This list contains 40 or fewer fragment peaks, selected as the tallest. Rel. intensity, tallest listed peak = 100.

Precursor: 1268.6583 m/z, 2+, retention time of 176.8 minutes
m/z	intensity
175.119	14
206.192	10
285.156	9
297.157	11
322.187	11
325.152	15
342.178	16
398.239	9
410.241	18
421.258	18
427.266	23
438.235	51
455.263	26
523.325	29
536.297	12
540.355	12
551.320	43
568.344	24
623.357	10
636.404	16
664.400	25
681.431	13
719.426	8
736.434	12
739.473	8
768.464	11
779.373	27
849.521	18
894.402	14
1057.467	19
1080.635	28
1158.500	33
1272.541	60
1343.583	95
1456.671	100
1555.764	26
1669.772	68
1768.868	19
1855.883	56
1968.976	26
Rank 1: LGNGLLLSVNVLANTYDNEDVFR
Estimated confidence: 99%
PTMs: none | Theoretical neutral mass: 2535.2969 Da | Precursor mass error: +2.0 ppm | Bonds covered: 18 of 22 | Source protein: Myoglobin-1 (myb-1, G3C8V8) | Precursor neutral mass: 2535.302 Da
Peak labels:
- y1+, 175.119
- b3+, 285.156
- y2+, 322.187
- b4-NH3+, 325.152
- b4+, 342.178
- internal NGLL, 398.239
- y3+, 421.258
- a5+, 427.266
- b5-NH3+, 438.235
- b5+, 455.263
- a6+, 540.355
- b6-NH3+, 551.320
- b6+, 568.344
- b7-NH3+, 664.400
- b7+, 681.431
- b8+, 768.464
- y6+, 779.373
- b9-H2O+, 849.521
- y7+, 894.402
- y8+, 1057.467
- b11+, 1080.635
- y9+, 1158.500
- y10+, 1272.541
- y11+, 1343.583
- y12+, 1456.671
- y13+, 1555.764
- y14+, 1669.772
- y15+, 1768.868
- y16+, 1855.883
- y17+, 1968.976

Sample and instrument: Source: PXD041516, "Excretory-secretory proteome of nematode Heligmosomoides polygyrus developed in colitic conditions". The biological material was derived from Heligmosomoides polygyrus bakeri. Conditions of this sample: material: excretory-secretory products; time: L4 stage (6 days post infection). The protease here was trypsin. Note that the instrument was LTQ Orbitrap Elite.